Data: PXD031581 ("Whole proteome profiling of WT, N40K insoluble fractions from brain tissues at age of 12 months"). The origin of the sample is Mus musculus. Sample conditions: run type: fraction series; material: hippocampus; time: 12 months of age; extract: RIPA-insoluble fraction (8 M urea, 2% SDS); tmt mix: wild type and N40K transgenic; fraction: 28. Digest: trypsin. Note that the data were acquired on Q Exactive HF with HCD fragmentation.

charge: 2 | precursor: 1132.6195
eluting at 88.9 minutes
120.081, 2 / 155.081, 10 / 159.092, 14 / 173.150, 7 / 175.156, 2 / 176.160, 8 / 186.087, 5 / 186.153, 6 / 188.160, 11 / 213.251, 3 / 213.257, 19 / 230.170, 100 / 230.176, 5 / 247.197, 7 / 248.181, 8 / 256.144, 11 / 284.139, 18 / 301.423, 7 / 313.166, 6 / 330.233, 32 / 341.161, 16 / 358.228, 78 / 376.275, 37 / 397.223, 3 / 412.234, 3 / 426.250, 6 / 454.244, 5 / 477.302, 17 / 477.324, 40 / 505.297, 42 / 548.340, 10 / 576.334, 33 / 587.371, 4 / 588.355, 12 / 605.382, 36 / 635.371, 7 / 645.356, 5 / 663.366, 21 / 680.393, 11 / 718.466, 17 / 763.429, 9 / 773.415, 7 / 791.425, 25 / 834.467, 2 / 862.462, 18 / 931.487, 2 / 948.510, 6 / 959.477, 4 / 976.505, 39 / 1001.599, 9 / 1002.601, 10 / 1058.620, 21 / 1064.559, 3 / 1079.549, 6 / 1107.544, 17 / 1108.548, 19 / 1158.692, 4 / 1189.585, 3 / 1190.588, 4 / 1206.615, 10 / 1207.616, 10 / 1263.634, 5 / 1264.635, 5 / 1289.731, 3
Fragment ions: 376.275 -> y(1), 477.324 -> y(2), 605.382 -> y(3), 718.466 -> y(4), 1001.599 -> y(6), 1058.620 -> y(7), 358.228 -> b(1), 505.297 -> b(2), 576.334 -> b(3), 663.366 -> b(4), 791.425 -> b(5), 862.462 -> b(6), 976.505 -> b(7), 1107.544 -> b(8), 1206.615 -> b(9), 1263.634 -> b(10), 587.371 -> y(3)-H2O, 588.355 -> y(3)-NH3, 645.356 -> b(4)-H2O, 773.415 -> b(5)-H2O, 959.477 -> b(7)-NH3, 1189.585 -> b(9)-NH3, 330.233 -> a(1), 477.302 -> a(2), 548.340 -> a(3), 635.371 -> a(4), 763.429 -> a(5), 834.467 -> a(6), 948.510 -> a(7), 1079.549 -> a(8), 155.081 -> GP internal, 186.087 -> AN internal, 256.144 -> PW-CO internal, 284.139 -> PW internal, 341.161 -> GPW internal, 397.223 -> PWI internal, 454.244 -> GPWI internal, 120.081 -> F immonium, 159.092 -> W immonium, 230.170 -> whole tag, 1002.601 -> y(6) M+1, 1108.548 -> b(8) M+1, 1190.588 -> b(9)-NH3 M+1, 1207.616 -> b(9) M+1, 1264.635 -> b(10) M+1
Possible identities:
  [TMT6plex]-QFASQANMVGPWIQTK[TMT6plex] [confident]
Modified residues: a TMT 6/10/11-plex tag on the N-terminus and a TMT 6/10/11-plex tag on K16 | Precursor error: +2.4 ppm | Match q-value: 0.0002 | Source protein: Alpha-actinin-4 (Actn4, P57780) | Location: 654-669 | Organism: Mus musculus | Measured neutral mass: 2263.224 Da | Order taken from the database: P11-W12